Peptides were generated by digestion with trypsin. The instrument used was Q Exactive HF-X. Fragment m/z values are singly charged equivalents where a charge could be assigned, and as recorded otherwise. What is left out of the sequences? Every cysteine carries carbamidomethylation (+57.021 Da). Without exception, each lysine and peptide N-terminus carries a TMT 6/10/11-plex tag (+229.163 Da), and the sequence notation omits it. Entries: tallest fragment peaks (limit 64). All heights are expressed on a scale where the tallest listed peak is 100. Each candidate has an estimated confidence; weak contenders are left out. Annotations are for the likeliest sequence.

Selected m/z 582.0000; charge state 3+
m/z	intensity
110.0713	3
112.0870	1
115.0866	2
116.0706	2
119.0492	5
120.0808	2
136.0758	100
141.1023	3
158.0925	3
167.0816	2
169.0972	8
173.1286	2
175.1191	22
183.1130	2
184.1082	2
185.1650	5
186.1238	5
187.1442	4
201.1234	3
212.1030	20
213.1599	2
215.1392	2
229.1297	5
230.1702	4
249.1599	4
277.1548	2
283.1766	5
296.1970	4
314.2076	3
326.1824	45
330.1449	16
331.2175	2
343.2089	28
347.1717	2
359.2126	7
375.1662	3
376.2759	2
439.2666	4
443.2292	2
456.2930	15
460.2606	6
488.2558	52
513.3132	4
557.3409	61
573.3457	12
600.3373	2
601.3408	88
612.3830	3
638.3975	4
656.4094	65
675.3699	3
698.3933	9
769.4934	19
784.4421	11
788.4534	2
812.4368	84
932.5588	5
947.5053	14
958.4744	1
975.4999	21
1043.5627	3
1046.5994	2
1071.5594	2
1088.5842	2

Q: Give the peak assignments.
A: 175.1191: y1, 343.2089: y3, 456.2930: y4, 557.3409: y5, 656.4094: y6, 769.4934: y7, 932.5588: y8, 1046.5994: y9, 359.2126: b1, 488.2558: b2, 601.3408: b3, 698.3933: b4, 812.4368: b5, 975.4999: b6, 1088.5842: b7, 158.0925: y1-17, 229.1297: y2-17, 326.1824: y3-17, 439.2666: y4-17, 638.3975: y6-18, 958.4744: b6-17, 1071.5594: b7-17, 331.2175: a1, 460.2606: a2, 573.3457: a3, 784.4421: a5, 947.5053: a6, 141.1023: internal-PA-28, 169.0972: internal-PA, 173.1286: internal-VT-28, 183.1130: internal-VT-18, 184.1082: internal-PN-28, 185.1650: internal-LV-28, 187.1442: internal-TL-28, 201.1234: internal-VT, 212.1030: internal-PN, 213.1599: internal-LV, 215.1392: internal-TL, 249.1599: internal-YL-28, 277.1548: internal-YL, 296.1970: internal-LVT-18, 314.2076: internal-LVT, 375.1662: internal-PNY, 112.0870: imm R-17, 136.0758: imm Y, 230.1702: tag ion

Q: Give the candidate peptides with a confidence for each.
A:
- EELPNYLVTLPAR: 99%

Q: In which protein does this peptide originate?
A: Alpha-2-macroglobulin-like protein 1 (A2ML1, A8K2U0), residues 18 to 30.

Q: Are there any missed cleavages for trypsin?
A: None.